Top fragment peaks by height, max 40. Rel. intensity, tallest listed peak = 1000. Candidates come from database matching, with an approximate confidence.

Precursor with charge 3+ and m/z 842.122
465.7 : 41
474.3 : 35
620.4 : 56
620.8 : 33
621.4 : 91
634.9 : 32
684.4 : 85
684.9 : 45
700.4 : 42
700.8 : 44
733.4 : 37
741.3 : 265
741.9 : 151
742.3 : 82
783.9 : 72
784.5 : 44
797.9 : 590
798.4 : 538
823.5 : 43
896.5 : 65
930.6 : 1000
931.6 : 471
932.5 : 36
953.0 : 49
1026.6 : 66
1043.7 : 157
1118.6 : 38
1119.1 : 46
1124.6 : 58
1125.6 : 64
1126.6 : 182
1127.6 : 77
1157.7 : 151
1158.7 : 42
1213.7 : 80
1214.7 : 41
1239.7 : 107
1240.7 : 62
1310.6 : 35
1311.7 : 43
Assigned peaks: 474.3 is y4, 620.4 is b11^2+, 621.4 is y5, 684.4 is b12^2+, 741.3 is b13^2+, 797.9 is b14^2+, 823.5 is b7-H2O, 930.6 is y8, 931.6 is y8 isotope, 1043.7 is y9, 1126.6 is b10, 1127.6 is b10 isotope, 1157.7 is y10, 1158.7 is y10 isotope, 1239.7 is b11, 1240.7 is b11 isotope
ID: AYDQLLHDVAIQNLPVLFAIDR
Reliability: fairly confident, 90%
Formula: C116H182N30O33
Neutral mass: 2523.344 Da

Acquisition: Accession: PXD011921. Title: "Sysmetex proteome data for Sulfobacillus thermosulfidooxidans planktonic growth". Acetone-precipitated cell pellets dissolved in urea/thiourea, reduced (DTT), alkylated (iodoacetamide), digested with Lys-C then trypsin, STAGE tips; nanoACQUITY UPLC HSS T3 column, 180 min gradient, LTQ Orbitrap Elite positive mode, CID ion trap MS/MS. Experimental condition: organism: Sulfobacillus thermosulfidooxidans; strain: DSM 9293; genome: GCF_900176145.1; material: planktonic cells. Digestion: trypsin. Data were collected on LTQ Orbitrap Elite. Fragments were measured at unit resolution, so match them within 0.5 m/z.